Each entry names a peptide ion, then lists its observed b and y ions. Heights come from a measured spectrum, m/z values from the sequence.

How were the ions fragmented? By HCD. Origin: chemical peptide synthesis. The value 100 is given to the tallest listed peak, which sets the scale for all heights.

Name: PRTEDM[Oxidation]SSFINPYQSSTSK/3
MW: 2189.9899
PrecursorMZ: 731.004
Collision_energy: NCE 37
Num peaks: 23
147.113 19 y1
234.145 12 y2
254.161 9 b2
300.143 11 b5++
335.193 12 y3
373.661 21 b6++
417.177 10 b7++
422.225 18 y4
449.219 29 y8++
484.251 8 b4
509.257 57 y5
599.278 61 b5
637.315 33 y6
746.314 26 b6
800.378 33 y7
833.346 10 b7
897.431 100 y8
920.378 31 b8
1011.474 39 y9
1067.446 49 b9
1124.558 10 y10
1180.530 8 b10
1294.573 8 b11

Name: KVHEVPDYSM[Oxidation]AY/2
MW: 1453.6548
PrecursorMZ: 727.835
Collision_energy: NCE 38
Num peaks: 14
182.081 67 y1
228.171 5 b2
253.118 25 y2
365.230 19 b3
400.154 9 y3
403.214 20 b7++
484.745 10 b8++
494.272 29 b4
528.261 13 b9++
593.341 100 b5
805.420 43 b7
862.329 5 y7
968.484 17 b8
1055.516 22 b9

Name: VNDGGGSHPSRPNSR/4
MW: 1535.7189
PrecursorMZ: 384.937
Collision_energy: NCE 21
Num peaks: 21
214.119 11 b2
271.816 1 y7+++
317.502 3 y8+++
329.146 2 b3
346.513 2 y9+++
358.694 1 y6++
362.654 1 b8++
365.520 5 y10+++
384.527 17 y11+++
403.534 47 y12+++
407.220 46 y7++
441.876 100 y13+++
454.876 4 b14+++
473.247 2 y4
475.749 11 y8++
479.891 42 y14+++
519.265 6 y9++
547.776 12 y10++
576.287 23 y11++
604.798 53 y12++
662.311 14 y13++

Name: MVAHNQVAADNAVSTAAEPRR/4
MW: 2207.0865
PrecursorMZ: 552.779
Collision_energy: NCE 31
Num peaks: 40
175.119 11 y1
214.640 5 y3++
231.116 8 b2
314.680 2 y5++
341.160 19 b6++
350.198 3 y6++
390.695 9 b7++
400.722 7 y7++
426.213 4 b8++
428.273 16 y3
439.212 5 b4
444.238 51 y8++
461.732 2 b9++
493.773 58 y9++
529.291 33 y10++
552.620 8 y16+++
557.315 2 y4
576.267 3 b11++
586.313 62 y11++
611.785 6 b12++
628.353 3 y5
636.321 10 y18+++
643.826 51 y12++
660.000 11 y19+++
661.320 2 b13++
679.345 78 y13++
681.314 42 b6
693.023 10 y20+++
699.390 4 y6
714.863 100 y14++
764.397 12 y15++
780.382 18 b7
800.437 2 y7
828.427 4 y16++
851.419 11 b8
885.448 11 y17++
887.469 7 y8
922.456 3 b9
986.538 2 y9
1037.483 3 b10

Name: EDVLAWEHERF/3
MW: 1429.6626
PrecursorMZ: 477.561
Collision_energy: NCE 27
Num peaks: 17
166.086 21 y1
245.077 6 b2
294.648 4 y4++
322.187 2 y2
344.145 1 b3
359.169 4 y5++
451.230 6 y3
452.209 36 y6++
487.728 100 y7++
544.270 71 y8++
588.289 20 y4
593.804 13 y9++
633.299 2 b10++
651.317 6 y10++
717.331 21 y5
903.411 9 y6
974.448 8 y7

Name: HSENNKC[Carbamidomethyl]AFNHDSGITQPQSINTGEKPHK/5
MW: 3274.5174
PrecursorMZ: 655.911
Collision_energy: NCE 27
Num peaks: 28
147.113 7 y1
225.098 3 b2
381.224 6 y3
398.719 2 y7++
435.680 5 b7++
445.905 19 y12+++
447.191 4 b11+++
455.741 4 y8++
485.534 20 b12+++
514.544 4 b13+++
533.552 11 b14+++
571.246 13 b15+++
582.227 3 b5
604.929 18 b16+++
647.615 23 b17+++
668.354 100 y12++
695.383 7 y6
710.322 8 b6
727.797 4 b12++
782.908 6 y14++
796.431 12 y7
799.824 4 b14++
856.075 6 y23+++
856.366 24 b15++
906.890 9 b16++
910.474 15 y8
911.476 12 y17++
970.919 14 b17++

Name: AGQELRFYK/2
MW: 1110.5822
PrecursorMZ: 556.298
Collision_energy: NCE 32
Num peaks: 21
129.066 37 b2
147.113 75 y1
257.124 30 b3
310.176 29 y2
328.180 7 b6++
363.719 2 y5++
386.167 15 b4
401.714 3 b7++
428.240 4 y6++
457.245 16 y3
492.269 32 y7++
499.251 2 b5
520.780 100 y8++
613.346 34 y4
655.352 34 b6
726.430 62 y5
802.421 36 b7
855.472 83 y6
965.484 43 b8
983.531 25 y7
1040.552 13 y8

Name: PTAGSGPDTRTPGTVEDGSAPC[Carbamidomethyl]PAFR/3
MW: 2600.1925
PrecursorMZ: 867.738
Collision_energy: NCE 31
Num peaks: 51
175.119 12 y1
199.108 51 b2
270.145 17 b3
322.187 3 y2
327.166 16 b4
374.184 21 y6++
393.224 3 y3
409.703 3 y7++
414.198 17 b5
471.220 7 b6
490.277 23 y4
521.252 5 b11++
539.243 3 y10++
569.778 2 b12++
598.289 3 b13++
603.764 7 y11++
648.813 14 b14++
650.308 7 y5
683.299 15 b8
698.347 13 b15++
747.361 75 y6
762.868 25 b16++
780.859 8 y15++
818.398 16 y7
820.382 19 b17++
831.383 4 y16++
848.892 2 b18++
892.408 5 b19++
905.430 18 y8
909.434 5 y17++
927.927 5 b20++
940.448 5 b10
959.957 72 y18++
962.451 100 y9
1017.471 3 y19++
1041.496 9 b11
1065.997 30 y20++
1077.478 57 y10
1094.508 44 y21++
1138.024 19 y22++
1166.535 49 y23++
1202.053 76 y24++
1206.521 40 y11
1252.577 37 y25++
1296.618 5 b14
1305.589 6 y12
1395.686 6 b15
1406.637 3 y13
1463.658 2 y14
1524.729 4 b16
1560.711 5 y15

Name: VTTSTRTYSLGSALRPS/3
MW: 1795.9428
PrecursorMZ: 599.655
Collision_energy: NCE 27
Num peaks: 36
106.050 3 y1
201.123 37 b2
203.103 17 y2
272.166 1 y5++
315.682 3 y6++
344.193 2 y7++
359.204 6 y3
374.203 1 b7++
389.203 1 b4
400.735 2 y8++
444.251 1 y9++
455.735 2 b8++
472.288 17 y4
490.251 4 b5
499.251 3 b9++
525.783 1 y10++
543.325 13 y5
555.793 2 b10++
584.304 1 b11++
627.820 1 b12++
630.357 16 y6
646.352 1 b6
654.357 3 y12++
687.378 43 y7
704.881 7 y13++
747.400 2 b7
748.397 21 y14++
797.931 6 b15++
798.921 100 y15++
800.462 5 y8
849.444 35 y16++
887.495 5 y9
910.463 3 b8
997.495 7 b9
1110.579 2 b10
1167.600 1 b11